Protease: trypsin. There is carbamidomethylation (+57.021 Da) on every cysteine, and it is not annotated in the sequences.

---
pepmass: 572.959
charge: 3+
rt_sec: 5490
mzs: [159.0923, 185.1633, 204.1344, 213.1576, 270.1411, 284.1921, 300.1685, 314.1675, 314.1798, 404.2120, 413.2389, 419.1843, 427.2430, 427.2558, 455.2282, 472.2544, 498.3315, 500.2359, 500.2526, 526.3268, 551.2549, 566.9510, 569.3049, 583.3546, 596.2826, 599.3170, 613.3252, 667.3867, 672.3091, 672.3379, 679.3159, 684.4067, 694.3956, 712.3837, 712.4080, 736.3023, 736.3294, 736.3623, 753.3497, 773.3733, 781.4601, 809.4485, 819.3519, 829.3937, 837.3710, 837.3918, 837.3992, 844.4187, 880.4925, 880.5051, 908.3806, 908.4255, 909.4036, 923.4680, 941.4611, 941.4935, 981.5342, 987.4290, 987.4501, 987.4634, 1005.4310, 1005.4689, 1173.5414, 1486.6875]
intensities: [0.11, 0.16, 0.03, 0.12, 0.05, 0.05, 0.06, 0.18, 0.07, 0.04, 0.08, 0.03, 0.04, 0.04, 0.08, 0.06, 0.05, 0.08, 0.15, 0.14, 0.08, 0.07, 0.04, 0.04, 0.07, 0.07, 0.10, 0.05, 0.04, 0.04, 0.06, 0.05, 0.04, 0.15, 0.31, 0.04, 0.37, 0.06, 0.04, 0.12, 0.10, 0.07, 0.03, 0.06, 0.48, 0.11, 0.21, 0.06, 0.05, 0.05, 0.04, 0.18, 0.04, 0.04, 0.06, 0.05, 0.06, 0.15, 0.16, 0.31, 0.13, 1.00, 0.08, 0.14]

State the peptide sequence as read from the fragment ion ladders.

The uncharged mass of the precursor at m/z 572.959 (3+) is 1715.855 Da.

We read the y series from the C-terminus, starting from water plus a proton (19.018):
y2 204.1344: +185.1166 = a mass that would fit G + K
y4 404.2120: +200.0776 = a mass that would fit A + E
y5 551.2549: +147.0429 = M(+15.99)
y6 679.3159: +128.0610 = Q
y7 736.3294: +57.0135 = G
y8 837.3710: +101.0416 = T
y9 908.4255: +71.0545 = A
y10 1005.4689: +97.0434 = P
Interval from the last y ion to the full peptide (MH+): 711.39 = a stretch that the mass alone does not identify

From a start of one proton (1.007), the b ions read from the N-terminal end:
b2 213.1576: +212.1503 = a mass that would fit L/I + V
b3 284.1921: +71.0345 = A
b4 413.2389: +129.0468 = E
b5 526.3268: +113.0879 = L/I
b6 712.4080: +186.0812 = W
b7 809.4485: +97.0405 = P
b8 880.4925: +71.0440 = A
b9 981.5342: +101.0417 = T

Putting the steps together: [212.1503]AELWPATGQM(ox)[200.0776][185.1166]. This is not a full sequence. Leu and Ile weigh the same, so both are written L.

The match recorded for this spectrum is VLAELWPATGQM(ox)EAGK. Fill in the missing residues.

212.1503: VL, 212.152 by calculation
200.0776: EA, 200.080 by calculation
185.1166: GK, 185.116 by calculation
The peptide's calculated mass is 1715.855 Da.

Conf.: 99%
Peaks accounted for: y2 (204.13), y4 (404.21), y5 (551.25), y6 (679.32), y7 (736.33), y8 (837.37), y8++ (419.18), y9 (908.43), y10 (1005.47), y11++ (596.28), b2 (213.16), b3 (284.19), b4 (413.24), b5 (526.33), b6 (712.41), b7 (809.45), b8 (880.49), b9 (981.53), y8-CH4SO (773.37), y8-H2O (819.35), y9-CH4SO (844.42), y10-H2O (987.45), y11-H2O (1173.54), y14-H2O (1486.69), b6-H2O (694.40), a2 (185.16), a5 (498.33), a6 (684.41), a7 (781.46), prec-H2O+++ (566.95), internal LW (300.17), internal LAEL (427.26), internal PATGQ (455.23), internal AELW (500.25), W immonium (159.09)